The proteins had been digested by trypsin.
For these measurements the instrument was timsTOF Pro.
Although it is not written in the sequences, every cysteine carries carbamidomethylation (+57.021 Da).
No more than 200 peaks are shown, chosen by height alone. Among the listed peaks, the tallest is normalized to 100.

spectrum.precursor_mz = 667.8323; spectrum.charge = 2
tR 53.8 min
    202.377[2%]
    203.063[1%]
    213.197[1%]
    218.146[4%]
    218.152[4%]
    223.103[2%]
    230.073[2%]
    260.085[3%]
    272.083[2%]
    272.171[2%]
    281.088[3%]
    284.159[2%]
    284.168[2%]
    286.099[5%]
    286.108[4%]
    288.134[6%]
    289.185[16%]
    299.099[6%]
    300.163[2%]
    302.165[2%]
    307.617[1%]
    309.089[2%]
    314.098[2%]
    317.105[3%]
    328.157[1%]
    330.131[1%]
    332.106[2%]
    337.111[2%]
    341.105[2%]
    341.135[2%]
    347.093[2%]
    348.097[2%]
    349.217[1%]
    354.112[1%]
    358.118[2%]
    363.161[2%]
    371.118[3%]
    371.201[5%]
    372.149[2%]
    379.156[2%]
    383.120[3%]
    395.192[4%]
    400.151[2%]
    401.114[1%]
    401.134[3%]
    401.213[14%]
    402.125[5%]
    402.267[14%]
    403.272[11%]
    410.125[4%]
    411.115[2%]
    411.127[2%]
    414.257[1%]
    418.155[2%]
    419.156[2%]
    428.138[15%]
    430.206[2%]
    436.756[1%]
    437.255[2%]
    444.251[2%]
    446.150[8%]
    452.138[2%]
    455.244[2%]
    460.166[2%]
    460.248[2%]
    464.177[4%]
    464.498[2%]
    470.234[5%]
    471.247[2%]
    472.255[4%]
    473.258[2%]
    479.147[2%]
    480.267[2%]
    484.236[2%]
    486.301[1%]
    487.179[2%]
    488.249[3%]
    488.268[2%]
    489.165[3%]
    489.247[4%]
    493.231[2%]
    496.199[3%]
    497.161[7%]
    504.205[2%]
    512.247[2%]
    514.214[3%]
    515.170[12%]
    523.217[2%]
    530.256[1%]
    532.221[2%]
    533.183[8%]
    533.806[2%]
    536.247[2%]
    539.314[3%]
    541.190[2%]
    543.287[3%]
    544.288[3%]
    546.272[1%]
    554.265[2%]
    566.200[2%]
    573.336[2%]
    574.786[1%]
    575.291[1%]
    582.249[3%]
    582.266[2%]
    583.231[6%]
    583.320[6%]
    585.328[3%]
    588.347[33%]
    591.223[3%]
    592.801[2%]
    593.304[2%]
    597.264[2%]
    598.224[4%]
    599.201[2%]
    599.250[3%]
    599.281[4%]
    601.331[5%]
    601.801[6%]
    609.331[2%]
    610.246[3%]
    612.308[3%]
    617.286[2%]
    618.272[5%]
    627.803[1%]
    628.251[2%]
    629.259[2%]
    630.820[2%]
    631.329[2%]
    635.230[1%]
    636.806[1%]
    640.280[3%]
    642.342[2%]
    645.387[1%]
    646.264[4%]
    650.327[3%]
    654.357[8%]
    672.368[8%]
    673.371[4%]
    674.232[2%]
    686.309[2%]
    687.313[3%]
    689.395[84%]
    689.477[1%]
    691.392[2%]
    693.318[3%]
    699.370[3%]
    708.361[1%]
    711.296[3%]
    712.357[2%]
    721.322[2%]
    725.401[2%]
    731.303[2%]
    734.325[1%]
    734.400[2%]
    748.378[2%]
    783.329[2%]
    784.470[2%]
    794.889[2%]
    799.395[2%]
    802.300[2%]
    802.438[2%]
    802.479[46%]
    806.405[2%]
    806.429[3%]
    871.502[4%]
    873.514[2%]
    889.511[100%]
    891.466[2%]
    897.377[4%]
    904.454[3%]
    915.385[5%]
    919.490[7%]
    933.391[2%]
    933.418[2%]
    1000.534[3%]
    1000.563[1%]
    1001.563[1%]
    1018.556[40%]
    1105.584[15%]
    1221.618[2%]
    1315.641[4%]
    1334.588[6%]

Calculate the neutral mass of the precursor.
Mass (neutral) 1333.650 Da, computed as (m/z − 1.00728) × 2.

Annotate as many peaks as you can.
218.152 [y_2 +AK], 289.185 [y_3 +A], 402.267 [y_4 +L], 588.347 [y_5 +W], 689.395 [y_6 +T], 802.479 [y_7 +I], 889.511 [y_8 +S], 1018.556 [y_9 +E], 1105.584 [y_10 +S], 230.073 [b_3 +GGD], 317.105 [b_4 +S], 446.150 [b_5 +E], 533.183 [b_6 +S], 646.264 [b_7 +I], 933.391 [b_9 +TW], 672.368 [y_6-NH3], 784.470 [y_7-H2O], 871.502 [y_8-H2O], 1000.534 [y_9-H2O], 601.801 [y_11-H2O++], 299.099 [b_4-H2O], 428.138 [b_5-H2O], 515.170 [b_6-H2O], 628.251 [b_7-H2O], 915.385 [b_9-H2O], 418.155 [a_5], 618.272 [a_7], 203.063 [internal-DS], 260.085 [internal-GDS], 288.134 [internal-TW], 314.098 [internal-DSE-H2O], 332.106 [internal-DSE], 472.255 [internal-TWLA], 488.249 [internal-SITW], 473.258 [internal-TWLA isotope], 673.371 [y_6-NH3 isotope]

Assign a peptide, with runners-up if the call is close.
GGDSESITWLAAK (99%)